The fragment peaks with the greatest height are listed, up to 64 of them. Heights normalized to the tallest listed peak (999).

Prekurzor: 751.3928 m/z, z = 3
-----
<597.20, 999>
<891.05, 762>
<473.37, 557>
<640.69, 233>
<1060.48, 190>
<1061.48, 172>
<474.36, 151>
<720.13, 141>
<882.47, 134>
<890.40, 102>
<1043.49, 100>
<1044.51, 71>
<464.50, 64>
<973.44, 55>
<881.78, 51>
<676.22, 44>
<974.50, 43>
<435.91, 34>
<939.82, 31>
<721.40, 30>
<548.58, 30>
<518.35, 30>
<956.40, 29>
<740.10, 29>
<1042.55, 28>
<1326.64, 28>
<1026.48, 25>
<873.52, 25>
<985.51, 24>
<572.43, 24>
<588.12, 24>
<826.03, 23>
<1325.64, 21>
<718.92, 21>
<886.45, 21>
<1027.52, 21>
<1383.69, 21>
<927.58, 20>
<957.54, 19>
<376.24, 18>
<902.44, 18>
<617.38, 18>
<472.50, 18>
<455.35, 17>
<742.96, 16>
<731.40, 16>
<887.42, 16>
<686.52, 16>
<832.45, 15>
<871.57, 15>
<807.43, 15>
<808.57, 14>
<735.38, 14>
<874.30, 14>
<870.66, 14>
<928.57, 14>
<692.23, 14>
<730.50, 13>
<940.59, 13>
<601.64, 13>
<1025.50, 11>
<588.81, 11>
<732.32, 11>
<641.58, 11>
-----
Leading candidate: NLFNNQGNASPPAGPSNVPK(+229.16) (0.99)
PTMs: a TMT 6/10/11-plex tag on K20
Mass error: +0.8 ppm
Explained intensity: 63%
Backbone bonds with an ion: 10 of 19
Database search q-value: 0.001
Organism: Homo sapiens
Precursor neutral mass: 2251.157 Da
Ion assignments:
435.91 → y6^2+
464.50 → y7^2+
473.37 → y2
474.36 → y2 iso1
548.58 → y9^2+
572.43 → y3
597.20 → y10^2+
640.69 → y11^2+
676.22 → y12^2+
873.52 → y16-H2O^2+
882.47 → y16^2+
890.40 → b18^2+
927.58 → y7
928.57 → y7 iso1
939.82 → y17^2+
956.40 → b9-NH3
957.54 → b9-NH3 iso1
973.44 → b9
974.50 → b9 iso1
1042.55 → b10-H2O
1043.49 → b10-NH3
1044.51 → b10-NH3 iso1
1060.48 → b10
1325.64 → b13

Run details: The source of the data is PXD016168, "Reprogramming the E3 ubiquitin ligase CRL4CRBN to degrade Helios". Biological source: Homo sapiens. Enzyme: trypsin. Instrument: Orbitrap Fusion Lumos (fragmentation by CID). Low-resolution MS/MS; allow 0.5 m/z on fragment masses.